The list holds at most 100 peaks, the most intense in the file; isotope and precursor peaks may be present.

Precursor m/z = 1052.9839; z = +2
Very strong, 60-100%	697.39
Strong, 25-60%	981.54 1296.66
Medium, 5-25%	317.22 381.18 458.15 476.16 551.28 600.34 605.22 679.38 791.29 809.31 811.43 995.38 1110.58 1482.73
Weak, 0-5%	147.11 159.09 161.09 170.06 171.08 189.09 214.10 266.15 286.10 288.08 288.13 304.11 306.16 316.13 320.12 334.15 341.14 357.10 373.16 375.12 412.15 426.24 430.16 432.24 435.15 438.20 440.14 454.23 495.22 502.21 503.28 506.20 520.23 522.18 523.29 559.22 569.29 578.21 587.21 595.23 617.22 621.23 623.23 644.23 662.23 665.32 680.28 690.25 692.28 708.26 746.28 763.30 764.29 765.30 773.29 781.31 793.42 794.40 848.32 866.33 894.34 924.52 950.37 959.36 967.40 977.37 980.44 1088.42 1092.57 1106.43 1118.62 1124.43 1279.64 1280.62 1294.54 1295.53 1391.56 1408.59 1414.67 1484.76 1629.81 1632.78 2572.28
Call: TSDGDFWWEGLNPPADGIK (0.99)
Elemental formula: C96H133N23O31
Error: -0.3 ppm
Source protein: phosphoenolpyruvate carboxykinase (GTP) (NEMVEDRAFT_v1g166171, A7S417)
Residues: 359-377
Order taken from the database: T1-S2, G4-D5, G17-I18
Ions assigned:
| m/z | ion |
|---|---|
| 147.11 | y1 |
| 159.09 | imm(W) |
| 161.09 | a2 |
| 171.08 | b2-H2O |
| 189.09 | b2 |
| 266.15 | int PPA |
| 286.10 | b3-H2O |
| 288.08 | int DGD |
| 288.13 | int WE-CO |
| 304.11 | b3 |
| 306.16 | int FW-CO |
| 316.13 | int WE |
| 317.22 | y3 |
| 320.12 | int GDF |
| 334.15 | int FW |
| 341.14 | int PADG |
| 373.16 | int WW |
| 375.12 | int SDGD |
| 381.18 | int PPAD |
| 432.24 | y4 |
| 435.15 | int DGDF |
| 438.20 | int PPADG |
| 454.23 | int PADGI |
| 458.15 | b5-H2O |
| 476.16 | b5 |
| 502.21 | int WWE |
| 503.28 | y5 |
| 506.20 | int GDFW |
| 520.23 | int FWW |
| 551.28 | int PPADGI |
| 595.23 | a6 |
| 600.34 | y6 |
| 605.22 | b6-H2O |
| 623.23 | b6 |
| 679.38 | y7-H2O |
| 697.39 | y7 |
| 781.31 | a7 |
| 791.29 | b7-H2O |
| 793.42 | y8-H2O |
| 794.40 | y8-NH3 |
| 809.31 | b7 |
| 811.43 | y8 |
| 924.52 | y9 |
| 967.40 | a8 |
| 977.37 | b8-H2O |
| 981.54 | y10 |
| 995.38 | b8 |
| 1092.57 | y11-H2O |
| 1106.43 | b9-H2O |
| 1110.58 | y11 |
| 1124.43 | b9 |
| 1279.64 | y12-NH3 |
| 1294.54 | b11 |
| 1296.66 | y12 |
| 1391.56 | b12-NH3 |
| 1408.59 | b12 |
| 1482.73 | y13 |
| 1629.81 | y14 |

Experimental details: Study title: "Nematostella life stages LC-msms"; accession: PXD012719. Taxon: Nematostella vectensis. The peptides result from digestion with trypsin. The data come from Q Exactive. Fragment m/z values are singly charged equivalents where a charge could be assigned, and as recorded otherwise.